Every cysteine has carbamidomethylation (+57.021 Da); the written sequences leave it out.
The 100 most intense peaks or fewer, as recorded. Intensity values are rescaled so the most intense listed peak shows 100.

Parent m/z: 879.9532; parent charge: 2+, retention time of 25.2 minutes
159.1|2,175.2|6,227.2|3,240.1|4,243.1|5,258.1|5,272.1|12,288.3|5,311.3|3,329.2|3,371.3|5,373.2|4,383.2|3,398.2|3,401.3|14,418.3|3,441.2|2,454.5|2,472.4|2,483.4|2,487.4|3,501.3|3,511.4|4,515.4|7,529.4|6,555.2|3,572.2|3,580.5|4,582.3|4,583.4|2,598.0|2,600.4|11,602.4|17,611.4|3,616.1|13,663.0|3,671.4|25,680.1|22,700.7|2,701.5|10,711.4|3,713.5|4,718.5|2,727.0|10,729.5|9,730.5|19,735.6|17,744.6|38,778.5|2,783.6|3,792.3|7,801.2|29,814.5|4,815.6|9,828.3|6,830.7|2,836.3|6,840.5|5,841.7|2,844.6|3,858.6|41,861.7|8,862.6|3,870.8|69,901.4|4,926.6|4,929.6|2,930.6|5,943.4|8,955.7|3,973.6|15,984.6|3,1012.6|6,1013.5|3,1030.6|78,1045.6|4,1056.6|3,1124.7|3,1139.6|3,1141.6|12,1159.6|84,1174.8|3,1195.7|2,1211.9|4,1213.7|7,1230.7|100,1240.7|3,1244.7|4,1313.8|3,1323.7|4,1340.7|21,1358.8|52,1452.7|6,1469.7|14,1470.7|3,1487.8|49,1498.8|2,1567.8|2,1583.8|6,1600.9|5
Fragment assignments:
  175.2 y1
  288.3 y2
  515.4 y4
  602.4 y5
  730.5 y6
  858.6 y7
  973.6 y8
  487.4 y8++
  1030.6 y9
  1159.6 y10
  580.5 y10++
  1230.7 y11
  616.1 y11++
  1358.8 y12
  1487.8 y13
  744.6 y13++
  1600.9 y14
  801.2 y14++
  159.1 b2
  272.1 b3
  529.4 b5
  600.4 b6
  729.5 b7
  901.4 b9
  1244.7 b12
  713.5 y6-NH3
  840.5 y7-H2O
  1141.6 y10-H2O
  1213.7 y11-NH3
  1469.7 y13-H2O
  735.6 y13-H2O++
  1583.8 y14-NH3
  511.4 b5-H2O
  582.3 b6-H2O
  711.4 b7-H2O
  1139.6 b11-H2O
  1567.8 b15-NH3
  373.2 a4
  501.3 a5
  701.5 a7
  401.3 b4 or y3
  680.1 y12++ or b13++
  1340.7 b13-H2O or y12-H2O
  870.8 prec-H2O++
  841.7 y7-H2O isotope
  1470.7 y13-H2O isotope
Assignment: SAIEQAEGDKQSNIIR
Assignment confidence: high
PTMs: none
Formula: C72H123N23O28
Monoisotopic mass: 1757.8908 Da
Mass error: +0.6 ppm
Intensity explained: 79%
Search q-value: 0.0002
Observed mass: 1757.892 Da

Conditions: Sample conditions: run type: fraction series; organism: Candidatus Nanohaloarchaeum antarcticus with Halorubrum lacusprofundi (enrichment co-culture); material: cells (whole cell protein extract); extract: SDS-PAGE gel slice, in-gel trypsin digest; fraction: gel slice below 52 kDa. The enzyme used for digestion was trypsin. The instrument was Orbitrap Fusion Lumos. Low-resolution MS/MS; allow 0.5 m/z on fragment masses.